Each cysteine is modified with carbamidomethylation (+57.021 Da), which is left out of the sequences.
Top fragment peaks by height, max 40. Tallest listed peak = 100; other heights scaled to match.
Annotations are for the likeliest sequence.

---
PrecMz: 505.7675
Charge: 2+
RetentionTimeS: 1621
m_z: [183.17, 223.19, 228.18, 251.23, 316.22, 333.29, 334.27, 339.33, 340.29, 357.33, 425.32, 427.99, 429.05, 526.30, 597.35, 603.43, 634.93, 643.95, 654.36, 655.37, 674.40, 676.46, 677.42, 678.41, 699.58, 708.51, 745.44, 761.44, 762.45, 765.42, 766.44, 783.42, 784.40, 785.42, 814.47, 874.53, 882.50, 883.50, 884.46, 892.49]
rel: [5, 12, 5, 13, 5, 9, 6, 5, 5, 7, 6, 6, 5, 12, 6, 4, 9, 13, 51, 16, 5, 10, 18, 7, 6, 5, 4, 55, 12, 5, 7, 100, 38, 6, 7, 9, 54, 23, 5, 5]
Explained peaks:
425.32 → y3
526.30 → y4
597.35 → y5
654.36 → y6
783.42 → y7
882.50 → y8
228.18 → b2
357.33 → b3
765.42 → y7-H2O
766.44 → y7-NH3
339.33 → b3-H2O
340.29 → b3-NH3
784.40 → y7 iso1
883.50 → y8 iso1
Interpretation: KVEGATSYR
How sure: 0.99
Formula: C43H71N13O15 | Precursor error: +1.2 ppm | Bonds covered: 6 of 8 | Organism: Bdellovibrio bacteriovorus | Measured neutral mass: 1009.520 Da

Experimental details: Conditions of this sample: organism: Bdellovibrio bacteriovorus; material: cells; extract: sucrose gradient top fraction (soluble cytosolic proteins); method: LTQ Orbitrap Velos, CID, 120 min stepped gradient. Proteins were digested with trypsin. Fragmented by CID. The fragment scans are low resolution (about ±0.5 m/z).